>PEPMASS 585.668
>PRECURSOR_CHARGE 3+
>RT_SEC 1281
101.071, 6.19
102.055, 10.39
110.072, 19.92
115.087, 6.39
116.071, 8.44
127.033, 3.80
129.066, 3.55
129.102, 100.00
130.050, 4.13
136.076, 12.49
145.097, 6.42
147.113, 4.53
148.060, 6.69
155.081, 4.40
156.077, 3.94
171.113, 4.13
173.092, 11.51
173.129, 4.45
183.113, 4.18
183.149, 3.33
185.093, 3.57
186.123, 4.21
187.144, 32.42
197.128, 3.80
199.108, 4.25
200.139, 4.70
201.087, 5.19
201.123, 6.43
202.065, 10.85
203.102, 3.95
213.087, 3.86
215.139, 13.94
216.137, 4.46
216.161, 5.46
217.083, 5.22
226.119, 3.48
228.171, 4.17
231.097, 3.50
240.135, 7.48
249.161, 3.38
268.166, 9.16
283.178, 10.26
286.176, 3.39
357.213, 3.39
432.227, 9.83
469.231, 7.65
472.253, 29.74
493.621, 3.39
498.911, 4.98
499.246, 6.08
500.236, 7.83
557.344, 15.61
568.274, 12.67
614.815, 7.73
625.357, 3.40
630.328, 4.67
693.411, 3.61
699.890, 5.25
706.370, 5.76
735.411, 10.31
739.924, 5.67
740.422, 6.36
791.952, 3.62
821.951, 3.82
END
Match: ATIAAIGAKKAEPTPGKM, probable, 90%
Formula: C77H135N21O23S | Calculated monoisotopic mass: 1753.9760 Da | Explained intensity: 15% | Cleavages seen: 5 of 17 | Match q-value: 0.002
Peak identities: 173.09 b2 | 102.06 imm(E) | 735.41 y15(2+) | 432.23 y4 | 268.17 b3-H2O | 145.10 a2 | 699.89 y14(2+) | 630.33 y6 | 155.08 b2-H2O | 791.95 y16(2+) | 286.18 b3 | 357.21 b4

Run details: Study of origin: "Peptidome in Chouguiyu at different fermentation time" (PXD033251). The sample was obtained from Siniperca chuatsi. Conditions of this sample: material: fermented fish (Chouguiyu); treatment: spontaneous fermentation; time: 8 days fermentation; extract: peptide extract (0.01 M HCl, ethanol deproteinised). Enzyme: none (no digestion step). For these measurements the instrument was Q Exactive HF and fragmentation was done by HCD.